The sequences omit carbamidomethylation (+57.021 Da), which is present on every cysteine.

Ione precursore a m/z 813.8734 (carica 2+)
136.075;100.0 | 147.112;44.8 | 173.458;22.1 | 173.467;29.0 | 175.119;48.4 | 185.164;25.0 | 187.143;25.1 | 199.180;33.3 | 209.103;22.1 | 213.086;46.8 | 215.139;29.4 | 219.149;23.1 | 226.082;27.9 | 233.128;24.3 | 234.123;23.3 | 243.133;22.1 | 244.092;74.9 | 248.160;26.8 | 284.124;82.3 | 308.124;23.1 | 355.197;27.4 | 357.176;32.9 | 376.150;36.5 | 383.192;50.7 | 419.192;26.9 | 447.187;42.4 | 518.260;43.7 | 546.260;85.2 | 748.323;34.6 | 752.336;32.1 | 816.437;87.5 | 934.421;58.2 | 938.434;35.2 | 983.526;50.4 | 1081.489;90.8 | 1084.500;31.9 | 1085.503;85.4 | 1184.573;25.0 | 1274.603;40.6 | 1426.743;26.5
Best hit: YPDAVFSVSN[Deamidated]GENAR (95%)
Modified residues: deamidation on N10
Chemical formula: C70H103N19O26
Intensity explained: 43%
Order not fixed by the main ion series: Y1-D3, S7-V8, S9-N10, G11-A14
Annotated peaks: 136.075: imm Y | 175.119: y1 | 233.128: a2 | 284.124: internal PDA | 376.150: b3 | 383.192: internal PDAV | 419.192: a4 | 447.187: b4 | 518.260: a5 | 546.260: b5 | 748.323: y7 | 934.421: y9 | 1081.489: b10

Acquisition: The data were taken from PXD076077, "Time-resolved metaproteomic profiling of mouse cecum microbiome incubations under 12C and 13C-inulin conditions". Peptides were generated by digestion with trypsin. The spectra come from Orbitrap Fusion, and fragmentation was by HCD.